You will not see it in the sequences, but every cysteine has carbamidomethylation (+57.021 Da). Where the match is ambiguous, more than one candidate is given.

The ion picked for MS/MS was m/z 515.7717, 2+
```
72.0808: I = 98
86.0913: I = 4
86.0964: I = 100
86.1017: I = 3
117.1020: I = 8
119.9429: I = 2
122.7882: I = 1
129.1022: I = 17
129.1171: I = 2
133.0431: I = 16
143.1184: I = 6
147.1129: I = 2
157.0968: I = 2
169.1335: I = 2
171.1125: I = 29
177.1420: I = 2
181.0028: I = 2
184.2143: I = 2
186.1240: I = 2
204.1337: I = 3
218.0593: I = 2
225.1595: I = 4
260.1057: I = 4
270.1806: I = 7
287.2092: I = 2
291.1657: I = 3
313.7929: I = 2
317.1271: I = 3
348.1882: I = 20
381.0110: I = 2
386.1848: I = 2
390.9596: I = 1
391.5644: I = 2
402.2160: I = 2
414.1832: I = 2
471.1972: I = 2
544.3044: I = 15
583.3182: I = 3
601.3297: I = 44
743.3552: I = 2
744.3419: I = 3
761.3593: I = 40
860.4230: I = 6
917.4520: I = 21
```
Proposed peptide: IGVCGPVGSGK, 0.99
Monoisotopic mass: 1029.5277 Da | Error: +1.1 ppm | Explained intensity: 90% | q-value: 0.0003 | Residues the ladder does not order: P6-V7
Marked peaks:
mz,ion
72.08,V immonium
86.10,L/I immonium
129.10,y(1)-H2O
133.04,C(cam) immonium
143.12,a(2)
147.11,y(1)
157.10,int(GV)
171.11,b(2)
186.12,y(2)-H2O
204.13,y(2)
218.06,int(CG)
260.11,int(VC)
270.18,b(3)
291.17,y(3)
317.13,int(GVC)
348.19,y(4)
544.30,y(6)
583.32,y(7)-H2O
601.33,y(7)
743.36,y(8)-H2O
761.36,y(8)
860.42,y(9)
917.45,y(10)

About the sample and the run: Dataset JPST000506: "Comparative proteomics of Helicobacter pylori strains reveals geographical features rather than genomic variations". Conditions of this sample: organism: Helicobacter pylori. Proteins were subjected to digestion with trypsin.